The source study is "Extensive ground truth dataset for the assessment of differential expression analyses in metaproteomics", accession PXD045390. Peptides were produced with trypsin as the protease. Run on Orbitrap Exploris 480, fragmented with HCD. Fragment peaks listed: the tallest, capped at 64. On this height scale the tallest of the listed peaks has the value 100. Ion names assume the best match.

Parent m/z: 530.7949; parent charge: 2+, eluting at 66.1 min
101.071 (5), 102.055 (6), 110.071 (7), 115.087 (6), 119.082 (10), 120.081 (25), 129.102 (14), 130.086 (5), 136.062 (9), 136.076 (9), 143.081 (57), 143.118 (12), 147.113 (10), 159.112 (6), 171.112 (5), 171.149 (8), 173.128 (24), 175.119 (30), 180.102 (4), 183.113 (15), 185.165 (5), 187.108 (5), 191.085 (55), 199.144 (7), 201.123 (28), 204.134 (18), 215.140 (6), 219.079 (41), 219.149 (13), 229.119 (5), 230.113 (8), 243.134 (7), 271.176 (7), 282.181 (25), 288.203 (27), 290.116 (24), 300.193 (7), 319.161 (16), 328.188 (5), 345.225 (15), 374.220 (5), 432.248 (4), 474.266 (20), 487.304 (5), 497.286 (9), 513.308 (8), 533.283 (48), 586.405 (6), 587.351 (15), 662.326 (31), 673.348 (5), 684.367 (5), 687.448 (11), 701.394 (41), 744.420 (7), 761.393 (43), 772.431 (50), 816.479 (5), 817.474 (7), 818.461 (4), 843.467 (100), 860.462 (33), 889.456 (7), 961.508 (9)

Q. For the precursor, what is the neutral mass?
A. (m/z − 1.00728) × 2 = 1059.575 Da.

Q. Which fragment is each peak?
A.
| m/z | ion |
|---|---|
| 175.119 | y1 |
| 533.283 | y5 |
| 662.326 | y6 |
| 761.393 | y7 |
| 860.462 | y8 |
| 961.508 | y9 |
| 201.123 | b2 |
| 300.193 | b3 |
| 183.113 | b2-H2O |
| 282.181 | b3-H2O |
| 173.128 | a2 |
| 328.188 | int(VVE) |
| 102.055 | imm(E) |
| 120.081 | imm(F) |

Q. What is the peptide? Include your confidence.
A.
- VTVVEPGGFR (0.99)
Probable co-eluting peptide: SMAANLEGLR, 2+, precursor 531.27. Ions: b2 219.079, y2 288.203, b3 290.116, y3 345.225, y4 474.266, y5 587.351, y6 701.394, y7 772.431, y8 843.467